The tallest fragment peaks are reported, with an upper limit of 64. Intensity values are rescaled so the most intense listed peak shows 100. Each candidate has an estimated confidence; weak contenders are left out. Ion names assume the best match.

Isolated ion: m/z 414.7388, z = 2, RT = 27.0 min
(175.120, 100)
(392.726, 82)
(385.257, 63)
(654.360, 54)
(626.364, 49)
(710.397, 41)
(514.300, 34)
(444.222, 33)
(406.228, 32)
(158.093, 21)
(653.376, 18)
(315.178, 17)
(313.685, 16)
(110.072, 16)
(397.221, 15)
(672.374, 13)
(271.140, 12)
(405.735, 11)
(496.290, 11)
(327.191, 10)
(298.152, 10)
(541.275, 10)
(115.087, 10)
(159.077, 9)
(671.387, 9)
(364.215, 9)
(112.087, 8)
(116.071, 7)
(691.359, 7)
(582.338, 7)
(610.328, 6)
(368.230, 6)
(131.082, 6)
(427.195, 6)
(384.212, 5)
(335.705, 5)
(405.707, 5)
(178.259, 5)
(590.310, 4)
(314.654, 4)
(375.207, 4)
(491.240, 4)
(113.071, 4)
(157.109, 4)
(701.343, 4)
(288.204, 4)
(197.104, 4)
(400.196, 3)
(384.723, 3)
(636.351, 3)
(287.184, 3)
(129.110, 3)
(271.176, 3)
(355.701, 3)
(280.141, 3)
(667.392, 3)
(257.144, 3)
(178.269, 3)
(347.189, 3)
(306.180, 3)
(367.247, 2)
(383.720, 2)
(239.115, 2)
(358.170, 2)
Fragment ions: y1 (175.120); y3 (385.257); b6 (654.360); a6 (626.364); y6-NH3 (710.397); y4 (514.300); b4 (444.222); precursor-NH3 2+ (406.228); y1-NH3 (158.093); y5-NH3 (653.376); b3 (315.178); b5 2+ (271.140); precursor-H2O 2+ (405.735); y4-H2O (496.290); y5-NH3 2+ (327.191); b3-NH3 (298.152); b5 (541.275); b2 (159.077); y6 2+ (364.215); imm(R-NH3) (112.087); y3-NH3 (368.230); a2 (131.082); b4-NH3 (427.195); y5 2+ (335.705); y1-H2O (157.109); y2 (288.204); b6-H2O (636.351); a3 (287.184); y2-NH3 (271.176); y6-NH3 2+ (355.701); y3-H2O (367.247)
Candidate peptides:
1. TGREPLR - 0.99
Mods: none
Chemical formula: C34H61N13O11
Precursor mass error: +2.0 ppm
Intensity explained: 69%
Bond coverage: 6 of 6
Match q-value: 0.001
From protein: Adenylate cyclase protein (cyaG2, Q2K3W7)
Precursor neutral mass: 827.463 Da

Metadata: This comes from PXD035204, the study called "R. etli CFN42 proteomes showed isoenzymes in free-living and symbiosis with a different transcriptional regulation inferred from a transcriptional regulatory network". Sampled organism(s): Rhizobium etli CFN 42. Experimental condition: strain: CFN42; material: free-living cells; setting: free-living culture; time: 6 h growth; medium: minimal medium with ammonium chloride and succinate. Digestion: trypsin. The peptide ions were fragmented by HCD; the mass spectrometer was LTQ.